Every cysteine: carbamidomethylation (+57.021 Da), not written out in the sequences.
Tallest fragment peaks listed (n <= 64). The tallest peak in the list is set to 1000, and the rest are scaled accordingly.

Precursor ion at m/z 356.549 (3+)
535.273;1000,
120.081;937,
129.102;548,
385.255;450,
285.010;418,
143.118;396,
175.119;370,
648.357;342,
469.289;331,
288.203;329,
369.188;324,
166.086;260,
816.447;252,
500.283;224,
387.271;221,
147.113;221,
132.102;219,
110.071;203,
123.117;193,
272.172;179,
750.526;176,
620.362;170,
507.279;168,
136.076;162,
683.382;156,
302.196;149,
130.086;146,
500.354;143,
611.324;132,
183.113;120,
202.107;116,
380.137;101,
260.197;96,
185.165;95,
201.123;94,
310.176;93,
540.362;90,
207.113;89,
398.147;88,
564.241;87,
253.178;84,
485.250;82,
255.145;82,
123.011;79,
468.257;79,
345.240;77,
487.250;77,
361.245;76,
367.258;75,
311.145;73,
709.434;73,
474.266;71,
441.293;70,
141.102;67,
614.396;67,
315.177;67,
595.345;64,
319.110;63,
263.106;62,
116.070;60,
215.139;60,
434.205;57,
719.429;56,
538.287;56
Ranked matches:
* ARIAGVDLPR	secure
Modified residues: none
Molecular formula: C46H82N16O13
Theoretical neutral mass: 1066.6247 Da
Matched intensity: 16%
Neutral mass: 1066.625 Da
Peaks accounted for:
| m/z | ion |
|---|---|
| 385.255 | y3 |
| 175.119 | y1 |
| 469.289 | b5 |
| 500.283 | y4 |
| 272.172 | y2 |
| 683.382 | b7 |
| 255.145 | y2-17 |
| 441.293 | a5 |

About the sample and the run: The digesting enzyme was trypsin. Instrument | Orbitrap Exploris 480.